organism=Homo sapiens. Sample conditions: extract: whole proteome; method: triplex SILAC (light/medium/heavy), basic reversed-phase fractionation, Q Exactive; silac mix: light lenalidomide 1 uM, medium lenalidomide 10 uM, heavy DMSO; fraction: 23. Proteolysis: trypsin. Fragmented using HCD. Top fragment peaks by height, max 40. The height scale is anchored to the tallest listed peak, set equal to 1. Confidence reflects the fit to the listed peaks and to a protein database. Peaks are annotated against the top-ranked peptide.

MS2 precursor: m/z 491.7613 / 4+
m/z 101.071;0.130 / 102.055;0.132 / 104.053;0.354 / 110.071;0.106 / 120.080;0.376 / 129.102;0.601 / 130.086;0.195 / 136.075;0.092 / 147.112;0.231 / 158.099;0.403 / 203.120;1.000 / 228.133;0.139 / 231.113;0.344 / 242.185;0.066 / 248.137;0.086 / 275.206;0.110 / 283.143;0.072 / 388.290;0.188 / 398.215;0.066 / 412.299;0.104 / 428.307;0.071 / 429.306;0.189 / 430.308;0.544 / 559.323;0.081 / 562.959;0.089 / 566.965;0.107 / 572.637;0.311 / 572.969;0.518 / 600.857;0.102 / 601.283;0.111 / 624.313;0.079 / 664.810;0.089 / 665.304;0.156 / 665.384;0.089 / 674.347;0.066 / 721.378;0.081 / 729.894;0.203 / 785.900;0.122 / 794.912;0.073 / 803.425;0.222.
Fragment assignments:
147.112,y1 +K
275.206,y2 +K
388.290,y3 +I
600.857,y10++
665.384,y11++ +E
729.894,y12++ +E
803.425,y13++ +F
231.113,b2 +MV
129.102,y1-H2O
130.086,y1-NH3
721.378,y12-NH3++
794.912,y13-NH3++
601.283,b10-H2O++
203.120,a2
228.133,internal VQ
242.185,internal IK
101.071,immonium Q
102.055,immonium E
104.053,immonium M
120.080,immonium F
Shortlist:
#1 MVQFEENGRKEIDIKK: 99%
Mods: none; Chemical formula: C85H142N24O27S; Calculated monoisotopic mass: 1963.0197 Da; Intensity explained: 59%; From protein: T-complex protein 1 subunit gamma (CCT3, P49368); Measured neutral mass: 1963.016 Da